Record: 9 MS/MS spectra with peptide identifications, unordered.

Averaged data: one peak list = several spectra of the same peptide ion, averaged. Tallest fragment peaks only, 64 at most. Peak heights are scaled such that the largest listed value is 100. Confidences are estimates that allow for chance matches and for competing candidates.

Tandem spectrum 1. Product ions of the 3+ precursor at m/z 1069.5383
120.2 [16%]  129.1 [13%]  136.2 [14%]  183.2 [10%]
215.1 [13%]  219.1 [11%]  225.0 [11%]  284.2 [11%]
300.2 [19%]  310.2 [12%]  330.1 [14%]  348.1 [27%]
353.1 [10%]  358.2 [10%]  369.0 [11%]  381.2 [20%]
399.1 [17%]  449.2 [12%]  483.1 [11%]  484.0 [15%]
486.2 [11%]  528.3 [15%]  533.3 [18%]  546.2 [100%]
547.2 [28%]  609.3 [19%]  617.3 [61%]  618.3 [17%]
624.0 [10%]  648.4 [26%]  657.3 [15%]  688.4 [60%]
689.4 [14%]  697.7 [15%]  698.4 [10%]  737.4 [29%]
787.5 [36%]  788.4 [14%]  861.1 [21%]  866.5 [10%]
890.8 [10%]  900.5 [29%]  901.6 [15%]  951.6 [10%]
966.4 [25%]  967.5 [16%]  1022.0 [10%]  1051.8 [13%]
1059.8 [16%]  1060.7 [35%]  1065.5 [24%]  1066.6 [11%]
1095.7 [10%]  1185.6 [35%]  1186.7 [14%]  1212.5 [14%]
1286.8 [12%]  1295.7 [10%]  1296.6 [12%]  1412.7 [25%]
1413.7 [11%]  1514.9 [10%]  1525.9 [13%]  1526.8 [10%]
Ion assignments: 348.1 -> y(4), 449.2 -> y(5), 225.0 -> y(5)²⁺, 546.2 -> y(6), 617.3 -> y(7), 688.4 -> y(8), 787.5 -> y(9), 900.5 -> y(10), 399.1 -> b(3), 609.3 -> b(5), 737.4 -> b(6), 966.4 -> b(8), 1065.5 -> b(9), 533.3 -> b(9)²⁺, 1212.5 -> b(10), 657.3 -> b(11)²⁺, 1412.7 -> b(12), 1525.9 -> b(13), 1060.7 -> b(18)²⁺, 129.1 -> y(1)-H2O, 330.1 -> y(4)-H2O, 528.3 -> y(6)-H2O, 381.2 -> b(3)-H2O, 1296.6 -> b(11)-NH3, 1095.7 -> b(19)-H2O²⁺, 1286.8 -> b(23)-H2O²⁺, 1295.7 -> b(23)²⁺ or b(11)-H2O, 547.2 -> y(6) M+1, 618.3 -> y(7) M+1, 689.4 -> y(8) M+1, 788.4 -> y(9) M+1, 901.6 -> y(10) M+1, 967.5 -> b(8) M+1, 1066.6 -> b(9) M+1, 1413.7 -> b(12) M+1, 1526.8 -> b(13) M+1
Plausible peptides:
  HFNPIQTQVFTVLYN[Deamidated]SDDSVLVAAPTGSGK: 98%

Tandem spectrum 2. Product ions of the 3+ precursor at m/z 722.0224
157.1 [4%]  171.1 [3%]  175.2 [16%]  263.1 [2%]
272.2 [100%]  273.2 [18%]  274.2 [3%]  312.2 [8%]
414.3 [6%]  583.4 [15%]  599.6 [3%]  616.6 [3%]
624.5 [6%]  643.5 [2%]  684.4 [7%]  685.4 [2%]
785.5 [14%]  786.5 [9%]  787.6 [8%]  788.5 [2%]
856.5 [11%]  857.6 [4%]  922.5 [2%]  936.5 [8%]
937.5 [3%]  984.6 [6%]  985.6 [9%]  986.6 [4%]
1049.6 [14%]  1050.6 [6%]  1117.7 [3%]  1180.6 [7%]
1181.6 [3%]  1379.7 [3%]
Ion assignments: 175.2 -> y(1), 272.2 -> y(2), 583.4 -> y(5), 684.4 -> y(6), 785.5 -> y(7), 856.5 -> y(8), 984.6 -> y(9), 414.3 -> b(4), 624.5 -> b(6), 787.6 -> b(7), 1049.6 -> b(9), 1180.6 -> b(10), 1379.7 -> b(12), 157.1 -> y(1)-H2O, 685.4 -> y(6) M+1, 786.5 -> y(7) M+1, 788.5 -> b(7) M+1, 857.6 -> y(8) M+1, 1050.6 -> b(9) M+1, 1181.6 -> b(10) M+1
Plausible peptides:
  ISGRPLYM[Oxidation]DMQATTPVDPR: 90%
  ISGRPLYMDM[Oxidation]QATTPVDPR: 5%

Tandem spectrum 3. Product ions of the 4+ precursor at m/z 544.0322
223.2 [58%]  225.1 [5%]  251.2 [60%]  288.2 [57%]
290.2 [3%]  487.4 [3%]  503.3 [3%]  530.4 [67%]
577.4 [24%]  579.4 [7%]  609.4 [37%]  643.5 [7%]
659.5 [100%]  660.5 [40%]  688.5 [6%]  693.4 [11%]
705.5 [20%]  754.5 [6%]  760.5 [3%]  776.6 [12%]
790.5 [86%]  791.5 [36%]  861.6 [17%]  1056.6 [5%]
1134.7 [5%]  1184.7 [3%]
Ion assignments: 288.2 -> y(2), 530.4 -> y(4), 659.5 -> y(5), 790.5 -> y(6), 861.6 -> y(7), 251.2 -> b(2), 705.5 -> b(6), 1056.6 -> b(9), 1184.7 -> b(10), 223.2 -> a(2), 660.5 -> y(5) M+1, 791.5 -> y(6) M+1
Plausible peptides:
  HILEDPHTLQQAMELEIR: 99%

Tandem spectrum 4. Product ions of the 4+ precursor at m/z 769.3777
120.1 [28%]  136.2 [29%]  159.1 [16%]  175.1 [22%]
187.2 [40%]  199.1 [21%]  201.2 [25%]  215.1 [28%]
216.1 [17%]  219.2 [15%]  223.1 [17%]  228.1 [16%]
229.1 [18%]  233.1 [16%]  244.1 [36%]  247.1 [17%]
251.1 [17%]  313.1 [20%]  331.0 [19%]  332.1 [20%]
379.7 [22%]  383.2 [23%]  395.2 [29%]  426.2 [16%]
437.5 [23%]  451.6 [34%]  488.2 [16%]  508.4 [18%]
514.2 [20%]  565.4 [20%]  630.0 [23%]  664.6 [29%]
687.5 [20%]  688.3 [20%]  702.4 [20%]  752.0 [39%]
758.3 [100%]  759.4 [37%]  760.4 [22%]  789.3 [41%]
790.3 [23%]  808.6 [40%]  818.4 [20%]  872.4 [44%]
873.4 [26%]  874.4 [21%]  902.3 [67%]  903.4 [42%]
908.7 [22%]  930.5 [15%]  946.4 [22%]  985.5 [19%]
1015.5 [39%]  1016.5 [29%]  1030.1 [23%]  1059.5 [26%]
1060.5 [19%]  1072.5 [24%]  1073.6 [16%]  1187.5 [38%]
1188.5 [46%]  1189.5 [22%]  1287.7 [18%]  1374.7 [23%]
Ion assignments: 175.1 -> y(1), 383.2 -> y(3), 514.2 -> y(4), 758.3 -> y(6), 379.7 -> y(6)²⁺, 873.4 -> y(7), 437.5 -> y(7)²⁺, 1188.5 -> y(10), 1287.7 -> y(11), 1374.7 -> y(12), 752.0 -> y(13)²⁺, 808.6 -> y(14)²⁺, 789.3 -> b(7), 395.2 -> b(7)²⁺, 902.3 -> b(8), 451.6 -> b(8)²⁺, 1015.5 -> b(9), 508.4 -> b(9)²⁺, 565.4 -> b(10)²⁺, 228.1 -> y(2)-H2O, 229.1 -> y(2)-NH3, 630.0 -> b(11)²⁺ or b(17)³⁺, 120.1 -> F immonium, 136.2 -> Y immonium, 759.4 -> y(6) M+1, 790.3 -> b(7) M+1, 903.4 -> b(8) M+1, 1016.5 -> b(9) M+1, 1189.5 -> y(10) M+1
Plausible peptides:
  KGHSYSEIINESLIESVDSLN[Deamidated]PFMHAR: 85%
  KGHSYSEIIN[Deamidated]ESLIESVDSLNPFMHAR: 15%

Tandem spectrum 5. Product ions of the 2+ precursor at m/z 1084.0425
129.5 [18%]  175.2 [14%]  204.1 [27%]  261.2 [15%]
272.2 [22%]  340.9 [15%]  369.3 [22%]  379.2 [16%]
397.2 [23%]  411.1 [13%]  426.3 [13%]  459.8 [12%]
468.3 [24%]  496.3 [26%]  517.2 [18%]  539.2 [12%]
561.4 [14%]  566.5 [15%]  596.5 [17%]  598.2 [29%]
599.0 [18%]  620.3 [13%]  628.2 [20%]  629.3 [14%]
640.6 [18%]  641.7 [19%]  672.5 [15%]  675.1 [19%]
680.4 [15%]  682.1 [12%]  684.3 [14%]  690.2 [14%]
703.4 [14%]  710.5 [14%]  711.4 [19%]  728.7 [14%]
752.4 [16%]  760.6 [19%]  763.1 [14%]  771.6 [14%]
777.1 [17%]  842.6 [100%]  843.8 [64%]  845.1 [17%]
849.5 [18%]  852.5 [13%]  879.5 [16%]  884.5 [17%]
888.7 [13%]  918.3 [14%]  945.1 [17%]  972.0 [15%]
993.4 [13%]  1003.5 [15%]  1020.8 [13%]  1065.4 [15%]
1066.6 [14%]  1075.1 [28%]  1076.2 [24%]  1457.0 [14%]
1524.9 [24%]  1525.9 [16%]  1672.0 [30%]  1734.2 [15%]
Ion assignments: 261.2 -> y(2), 598.2 -> y(5), 711.4 -> y(6), 640.6 -> y(11)²⁺, 1524.9 -> y(14), 763.1 -> y(14)²⁺, 1672.0 -> y(15), 397.2 -> b(4), 496.3 -> b(5), 1003.5 -> b(10), 675.1 -> y(12)-H2O²⁺, 379.2 -> b(4)-H2O, 369.3 -> a(4), 468.3 -> a(5), 1075.1 -> prec-H2O²⁺, 1525.9 -> y(14) M+1
Plausible peptides:
  GTTHVFASSDRPTVIYSSNK: 90%

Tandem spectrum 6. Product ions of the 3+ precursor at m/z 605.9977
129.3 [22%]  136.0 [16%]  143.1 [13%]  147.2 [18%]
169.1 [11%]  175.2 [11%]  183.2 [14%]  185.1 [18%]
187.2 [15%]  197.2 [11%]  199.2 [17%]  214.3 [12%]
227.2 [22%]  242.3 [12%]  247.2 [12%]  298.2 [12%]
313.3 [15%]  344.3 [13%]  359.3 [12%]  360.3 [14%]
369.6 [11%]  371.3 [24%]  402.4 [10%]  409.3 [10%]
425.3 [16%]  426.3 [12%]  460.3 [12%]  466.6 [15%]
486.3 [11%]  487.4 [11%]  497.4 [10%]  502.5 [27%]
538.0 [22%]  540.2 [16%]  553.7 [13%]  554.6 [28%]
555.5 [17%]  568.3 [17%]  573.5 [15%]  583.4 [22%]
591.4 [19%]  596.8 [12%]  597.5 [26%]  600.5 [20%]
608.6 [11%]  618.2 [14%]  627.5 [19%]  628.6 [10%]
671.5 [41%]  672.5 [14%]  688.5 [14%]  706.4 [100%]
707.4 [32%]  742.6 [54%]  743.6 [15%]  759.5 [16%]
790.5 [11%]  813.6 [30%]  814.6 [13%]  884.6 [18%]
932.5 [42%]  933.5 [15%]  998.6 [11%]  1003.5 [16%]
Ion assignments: 147.2 -> y(1), 359.3 -> y(3), 487.4 -> y(4), 600.5 -> y(5), 671.5 -> y(6), 742.6 -> y(7), 813.6 -> y(8), 884.6 -> y(9), 214.3 -> b(2), 460.3 -> b(4), 591.4 -> b(5), 706.4 -> b(6), 402.4 -> b(7)²⁺, 932.5 -> b(8), 1003.5 -> b(9), 502.5 -> b(9)²⁺, 538.0 -> b(10)²⁺, 197.2 -> b(2)-NH3, 573.5 -> b(11)²⁺ or b(5)-H2O, 672.5 -> y(6) M+1, 707.4 -> b(6) M+1, 743.6 -> y(7) M+1, 814.6 -> y(8) M+1, 933.5 -> b(8) M+1
Plausible peptides:
  GRFVMDPEAAAALQLVK: 99%

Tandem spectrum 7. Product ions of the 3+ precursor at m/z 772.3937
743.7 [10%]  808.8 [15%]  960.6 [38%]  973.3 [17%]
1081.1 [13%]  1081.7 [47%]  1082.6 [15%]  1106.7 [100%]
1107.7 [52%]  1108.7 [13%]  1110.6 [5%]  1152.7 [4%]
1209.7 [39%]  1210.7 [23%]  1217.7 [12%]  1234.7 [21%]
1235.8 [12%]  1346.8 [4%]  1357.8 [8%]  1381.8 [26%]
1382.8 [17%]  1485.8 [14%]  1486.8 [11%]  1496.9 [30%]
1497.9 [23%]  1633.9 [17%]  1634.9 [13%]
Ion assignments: 1106.7 -> y(9), 1234.7 -> y(10), 1381.8 -> y(11), 1496.9 -> y(12), 1633.9 -> y(13), 973.3 -> y(16)²⁺, 1081.1 -> y(18)²⁺, 1209.7 -> b(11), 1485.8 -> b(13), 743.7 -> b(13)²⁺, 1217.7 -> y(10)-NH3, 1107.7 -> y(9) M+1, 1210.7 -> b(11) M+1, 1235.8 -> y(10) M+1, 1382.8 -> y(11) M+1, 1486.8 -> b(13) M+1, 1497.9 -> y(12) M+1, 1634.9 -> y(13) M+1
Plausible peptides:
  GPTDVLVHDFQFEVEQVLSR: 90%

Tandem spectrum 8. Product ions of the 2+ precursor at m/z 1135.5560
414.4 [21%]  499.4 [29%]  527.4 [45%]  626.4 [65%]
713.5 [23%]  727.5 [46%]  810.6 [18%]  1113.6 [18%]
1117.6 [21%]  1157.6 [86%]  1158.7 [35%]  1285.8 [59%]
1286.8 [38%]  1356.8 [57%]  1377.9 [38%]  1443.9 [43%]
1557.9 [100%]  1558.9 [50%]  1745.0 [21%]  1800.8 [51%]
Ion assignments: 626.4 -> y(5), 727.5 -> y(6), 1157.6 -> y(10), 1285.8 -> y(11), 1356.8 -> y(12), 1443.9 -> y(13), 1557.9 -> y(15), 1800.8 -> y(18), 527.4 -> b(5), 713.5 -> b(7), 1113.6 -> b(12), 810.6 -> y(7)-H2O, 499.4 -> a(5), 1158.7 -> y(10) M+1, 1286.8 -> y(11) M+1, 1558.9 -> y(15) M+1
Plausible peptides:
  IGLWGGEGGSAQDITTTEPPQR: 90%

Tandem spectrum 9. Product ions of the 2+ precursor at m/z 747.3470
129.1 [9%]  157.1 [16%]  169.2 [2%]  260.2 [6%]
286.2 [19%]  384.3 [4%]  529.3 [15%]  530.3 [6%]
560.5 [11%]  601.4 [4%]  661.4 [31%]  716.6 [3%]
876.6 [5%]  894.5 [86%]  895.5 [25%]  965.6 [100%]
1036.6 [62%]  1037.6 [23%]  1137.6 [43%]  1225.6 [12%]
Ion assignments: 894.5 -> y(7), 965.6 -> y(8), 1036.6 -> y(9), 1137.6 -> y(10), 661.4 -> y(12)²⁺, 529.3 -> b(6), 157.1 -> y(1)-H2O, 286.2 -> y(2)-NH3, 876.6 -> y(7)-H2O, 560.5 -> y(10)-H2O²⁺, 530.3 -> b(6) M+1, 895.5 -> y(7) M+1, 1037.6 -> y(9) M+1
Plausible peptides:
  GDPSTAASFELDQR: 90%

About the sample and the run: Taxonomy: Zea mays. Fragmentation was done with HCD. Fragment tolerance: 0.5 m/z.